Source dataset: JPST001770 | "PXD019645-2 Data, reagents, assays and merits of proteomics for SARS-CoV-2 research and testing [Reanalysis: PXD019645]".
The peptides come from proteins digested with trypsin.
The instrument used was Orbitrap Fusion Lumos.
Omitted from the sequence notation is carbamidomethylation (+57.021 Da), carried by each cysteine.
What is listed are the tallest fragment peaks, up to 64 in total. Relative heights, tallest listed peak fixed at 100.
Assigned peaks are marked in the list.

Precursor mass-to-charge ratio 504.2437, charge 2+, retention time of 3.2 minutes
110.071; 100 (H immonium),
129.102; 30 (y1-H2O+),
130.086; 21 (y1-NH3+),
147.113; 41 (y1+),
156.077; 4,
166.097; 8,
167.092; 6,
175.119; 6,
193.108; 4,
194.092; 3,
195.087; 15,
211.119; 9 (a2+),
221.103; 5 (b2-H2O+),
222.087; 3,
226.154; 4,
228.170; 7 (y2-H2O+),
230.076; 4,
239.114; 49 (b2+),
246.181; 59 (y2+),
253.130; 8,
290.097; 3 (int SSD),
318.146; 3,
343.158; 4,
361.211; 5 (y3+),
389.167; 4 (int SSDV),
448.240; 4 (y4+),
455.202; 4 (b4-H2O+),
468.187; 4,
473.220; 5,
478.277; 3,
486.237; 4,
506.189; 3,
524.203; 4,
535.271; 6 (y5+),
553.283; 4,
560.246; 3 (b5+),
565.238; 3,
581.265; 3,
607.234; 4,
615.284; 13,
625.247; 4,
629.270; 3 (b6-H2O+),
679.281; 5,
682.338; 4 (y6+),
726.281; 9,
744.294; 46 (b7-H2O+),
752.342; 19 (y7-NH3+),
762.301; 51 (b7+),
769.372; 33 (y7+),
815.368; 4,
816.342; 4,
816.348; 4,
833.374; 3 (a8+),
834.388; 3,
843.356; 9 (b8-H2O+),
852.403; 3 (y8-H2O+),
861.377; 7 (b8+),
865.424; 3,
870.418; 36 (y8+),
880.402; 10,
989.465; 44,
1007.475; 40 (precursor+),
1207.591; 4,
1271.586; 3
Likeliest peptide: HTSFSSDVK (secure, 99%)
Modified residues: none | Chemical formula: C43H66N12O16 | Calculated mass: 1006.4720 Da | Precursor mass error: +0.9 ppm | Intensity explained: 73% | Backbone bonds with an ion: 8 of 8 | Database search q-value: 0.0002 | Order not fixed by the main ion series: none